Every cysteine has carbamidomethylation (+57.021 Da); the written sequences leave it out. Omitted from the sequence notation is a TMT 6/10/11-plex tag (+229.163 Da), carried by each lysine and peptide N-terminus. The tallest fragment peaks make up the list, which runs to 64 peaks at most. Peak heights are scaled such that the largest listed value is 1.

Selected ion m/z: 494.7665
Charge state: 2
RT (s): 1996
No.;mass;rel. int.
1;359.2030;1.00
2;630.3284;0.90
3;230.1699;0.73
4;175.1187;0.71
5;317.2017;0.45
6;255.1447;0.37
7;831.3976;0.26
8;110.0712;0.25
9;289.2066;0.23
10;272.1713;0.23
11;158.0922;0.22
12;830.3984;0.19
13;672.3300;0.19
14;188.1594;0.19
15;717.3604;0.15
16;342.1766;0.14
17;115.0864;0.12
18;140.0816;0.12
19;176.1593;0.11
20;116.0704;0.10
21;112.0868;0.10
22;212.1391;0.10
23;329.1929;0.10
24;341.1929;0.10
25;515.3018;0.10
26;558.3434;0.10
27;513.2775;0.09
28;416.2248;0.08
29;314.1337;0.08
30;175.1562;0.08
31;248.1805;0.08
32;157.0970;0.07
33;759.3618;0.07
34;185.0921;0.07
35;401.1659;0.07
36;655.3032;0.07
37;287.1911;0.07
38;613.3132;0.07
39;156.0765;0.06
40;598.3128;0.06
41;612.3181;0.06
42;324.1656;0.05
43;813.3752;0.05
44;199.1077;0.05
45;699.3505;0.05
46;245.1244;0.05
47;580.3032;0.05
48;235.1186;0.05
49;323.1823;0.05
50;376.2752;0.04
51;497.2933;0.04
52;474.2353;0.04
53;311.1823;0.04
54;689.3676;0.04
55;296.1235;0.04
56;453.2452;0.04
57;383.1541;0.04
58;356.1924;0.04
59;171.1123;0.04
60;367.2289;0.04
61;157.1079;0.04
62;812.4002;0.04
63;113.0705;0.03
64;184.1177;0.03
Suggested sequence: SPTDSPR (very strong)
Modifications: only the fixed ones
Monoisotopic mass: 987.5188 Da
Explained intensity: 68%
Bond coverage: 5 of 6
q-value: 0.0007
Residues whose order the peaks leave open: P2-T3
Annotated peaks: 112.09 = imm(R-NH3) | 157.10 = internal SP-CO | 157.11 = y1-H2O+ | 158.09 = y1-NH3+ | 171.11 = internal PT-CO | 175.12 = y1+ | 185.09 = internal SP | 199.11 = internal PT | 230.17 = whole tag | 255.14 = y2-NH3+ | 272.17 = y2+ | 289.21 = a1+ | 296.12 = internal PTD-H2O | 314.13 = internal PTD | 317.20 = b1+ | 341.19 = y3-H2O+ | 342.18 = y3-NH3+ | 359.20 = y3+ | 401.17 = internal PTDS | 497.29 = b3-H2O+ | 515.30 = b3+ | 612.32 = b4-H2O+ | 630.33 = b4+ | 655.30 = y6-NH3+ | 672.33 = y6+ | 689.37 = a5+ | 699.35 = b5-H2O+ | 717.36 = b5+

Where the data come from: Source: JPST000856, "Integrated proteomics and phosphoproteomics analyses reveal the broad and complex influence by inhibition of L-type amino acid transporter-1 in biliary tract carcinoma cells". Origin (species): Homo sapiens. Experimental condition: strain: KKU-213; material: biliary tract cancer cells; extract: whole proteome. Cleaved with trypsin. Instrument of acquisition: Q Exactive.